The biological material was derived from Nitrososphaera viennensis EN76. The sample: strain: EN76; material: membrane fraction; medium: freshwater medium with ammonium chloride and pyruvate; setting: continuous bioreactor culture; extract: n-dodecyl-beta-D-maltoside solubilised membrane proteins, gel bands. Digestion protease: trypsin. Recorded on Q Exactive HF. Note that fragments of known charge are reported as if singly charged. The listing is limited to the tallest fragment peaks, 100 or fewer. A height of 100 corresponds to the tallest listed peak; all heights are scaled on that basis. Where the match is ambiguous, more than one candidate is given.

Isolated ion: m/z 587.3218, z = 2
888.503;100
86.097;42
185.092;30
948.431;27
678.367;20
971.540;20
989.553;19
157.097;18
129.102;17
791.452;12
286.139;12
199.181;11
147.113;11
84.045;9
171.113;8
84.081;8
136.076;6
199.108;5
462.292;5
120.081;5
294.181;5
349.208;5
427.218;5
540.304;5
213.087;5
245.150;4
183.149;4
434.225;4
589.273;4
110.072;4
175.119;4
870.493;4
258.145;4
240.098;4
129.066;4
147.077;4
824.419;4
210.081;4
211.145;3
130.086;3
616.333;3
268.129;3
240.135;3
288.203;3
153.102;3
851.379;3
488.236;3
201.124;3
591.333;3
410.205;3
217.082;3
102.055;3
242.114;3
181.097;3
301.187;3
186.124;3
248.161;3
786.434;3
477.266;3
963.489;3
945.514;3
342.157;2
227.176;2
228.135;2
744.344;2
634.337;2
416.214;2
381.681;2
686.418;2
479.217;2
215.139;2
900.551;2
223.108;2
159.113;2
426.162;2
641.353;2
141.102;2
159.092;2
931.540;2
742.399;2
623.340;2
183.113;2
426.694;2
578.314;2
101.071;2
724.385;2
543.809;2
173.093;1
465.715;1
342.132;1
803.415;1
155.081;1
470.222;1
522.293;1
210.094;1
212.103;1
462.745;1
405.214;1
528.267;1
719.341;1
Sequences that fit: {"SPTPLSEITTK": "99%"}
Modified residues: none | Error: +0.2 ppm | Cleavages seen: 10 of 10 | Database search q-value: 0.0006 | Organism: Nitrososphaera viennensis | Residues the ladder does not order: none
Matched peaks: y1 at 147.113, y2 at 248.161, y3 at 349.208, y4 at 462.292, y5 at 591.333, y6 at 678.367, y7 at 791.452, y8 at 888.503, y9 at 989.553, y10^2 at 543.809, b2 at 185.092, b3 at 286.139, y1-H2O at 129.102, y1-NH3 at 130.086, y8-H2O at 870.493, y9-H2O at 971.540, b3-H2O at 268.129, a2 at 157.097, a3 at 258.145, precursor-H2O^2 at 578.314, internal-PT-CO at 171.113, internal-PT-H2O at 181.097, internal-LS-H2O at 183.113, internal-PL-CO at 183.149, internal-PT at 199.108, internal-LS at 201.124, internal-PL at 211.145, internal-IT at 215.139, internal-SE at 217.082, internal-PLSE at 427.218, internal-PLSEI at 540.304, internal-PLSEIT at 641.353, immonium E-H2O at 84.045, immonium K-NH3 at 84.081, immonium L/I at 86.097, immonium E at 102.055